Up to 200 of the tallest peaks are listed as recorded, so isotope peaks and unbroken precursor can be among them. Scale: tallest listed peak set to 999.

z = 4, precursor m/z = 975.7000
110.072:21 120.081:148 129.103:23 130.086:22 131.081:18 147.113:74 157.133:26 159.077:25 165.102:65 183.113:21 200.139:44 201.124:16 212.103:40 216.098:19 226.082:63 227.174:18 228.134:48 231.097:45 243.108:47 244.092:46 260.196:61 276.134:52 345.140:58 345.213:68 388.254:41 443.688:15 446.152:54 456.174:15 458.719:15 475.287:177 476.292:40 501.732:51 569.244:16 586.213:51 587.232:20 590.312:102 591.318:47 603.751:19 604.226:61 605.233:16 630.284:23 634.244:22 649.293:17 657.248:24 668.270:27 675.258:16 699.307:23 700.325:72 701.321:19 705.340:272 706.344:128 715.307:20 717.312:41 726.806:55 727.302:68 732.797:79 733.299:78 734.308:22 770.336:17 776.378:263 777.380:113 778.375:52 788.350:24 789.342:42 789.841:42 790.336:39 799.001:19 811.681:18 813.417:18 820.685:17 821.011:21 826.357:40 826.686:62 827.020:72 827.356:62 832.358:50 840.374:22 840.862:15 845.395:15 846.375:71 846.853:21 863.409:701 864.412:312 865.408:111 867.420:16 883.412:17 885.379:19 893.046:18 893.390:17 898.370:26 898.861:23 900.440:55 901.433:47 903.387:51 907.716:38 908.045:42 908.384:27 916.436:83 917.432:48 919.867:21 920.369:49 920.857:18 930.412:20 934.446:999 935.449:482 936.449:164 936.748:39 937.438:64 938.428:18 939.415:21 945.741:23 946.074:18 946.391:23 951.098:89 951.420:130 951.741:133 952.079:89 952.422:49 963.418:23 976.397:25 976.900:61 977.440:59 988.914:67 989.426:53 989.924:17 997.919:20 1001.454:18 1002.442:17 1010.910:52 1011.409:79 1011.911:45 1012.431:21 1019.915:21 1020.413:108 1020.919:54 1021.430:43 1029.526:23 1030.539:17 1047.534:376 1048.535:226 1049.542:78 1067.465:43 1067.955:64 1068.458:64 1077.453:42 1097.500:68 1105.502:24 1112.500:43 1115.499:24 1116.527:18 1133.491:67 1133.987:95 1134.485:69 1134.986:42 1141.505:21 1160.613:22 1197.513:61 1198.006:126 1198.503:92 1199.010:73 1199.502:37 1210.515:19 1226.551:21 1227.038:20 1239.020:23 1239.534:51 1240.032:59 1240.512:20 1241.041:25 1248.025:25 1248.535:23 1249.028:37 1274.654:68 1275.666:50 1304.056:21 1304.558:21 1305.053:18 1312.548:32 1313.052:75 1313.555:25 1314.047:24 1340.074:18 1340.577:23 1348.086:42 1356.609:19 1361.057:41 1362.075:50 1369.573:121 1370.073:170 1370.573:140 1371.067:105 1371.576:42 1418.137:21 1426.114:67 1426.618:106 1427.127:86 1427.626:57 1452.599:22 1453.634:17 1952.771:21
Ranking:
- DSLDHFHVNEEEINC[+57.0215]LSLN[+0.9840]QTENLLASADDSGAIK | 0.45
- DSLDHFHVNEEEINC[+57.0215]LSLNQ[+0.9840]TENLLASADDSGAIK | 0.35
- DSLDHFHVNEEEINC[+57.0215]LSLNQTENLLASADDSGAIK with an M+1 precursor | 0.10
- DSLDHFHVNEEEIN[+0.9840]C[+57.0215]LSLNQTENLLASADDSGAIK | 0.05
Protein: WD repeat-containing protein 53 (WDR53, Q7Z5U6) | Protein positions: 85-119 | Observed mass: 3898.771 Da
Fragment assignments (top candidate): 147.113 y1, 260.196 y2, 388.254 y4, 475.287 y5, 590.312 y6, 705.340 y7, 776.378 y8, 863.409 y9, 934.446 y10, 1047.534 y11, 1160.613 y12, 1274.654 y13, 715.307 b6, 951.420 b8, 1452.599 b12, 726.806 b12 2+, 840.374 b14 2+, 920.369 b15 2+, 129.103 y1-H2O, 130.086 y1-NH3, 845.395 y9-H2O, 846.375 y9-NH3, 916.436 y10-H2O, 458.719 y10-H2O 2+, 1029.526 y11-H2O, 1362.075 b23-NH3 2+, 131.081 internal AS-CO, 159.077 internal AS, 183.113 internal SL-H2O, 200.139 internal IN-CO, 201.124 internal SL, 216.098 internal SGA, 226.082 internal NE-H2O, 227.174 internal LL, 228.134 internal IN, 231.097 internal TE, 244.092 internal NE, 345.140 internal N[+0.9840]QT, 110.072 imm H, 120.081 imm F, 476.292 y5 isotope, 591.318 y6 isotope, 706.344 y7 isotope, 727.302 b12 2+ isotope, 777.380 y8 isotope, 864.412 y9 isotope, 865.408 y9 2nd isotope, 917.432 y10-H2O isotope, 935.449 y10 isotope, 936.449 y10 2nd isotope, 952.422 b8 isotope, 1030.539 y11-H2O isotope, 1048.535 y11 isotope, 1049.542 y11 2nd isotope, 1275.666 y13 isotope

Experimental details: Species: Homo sapiens. The digestion used trypsin. MS2 fragmentation method: HCD.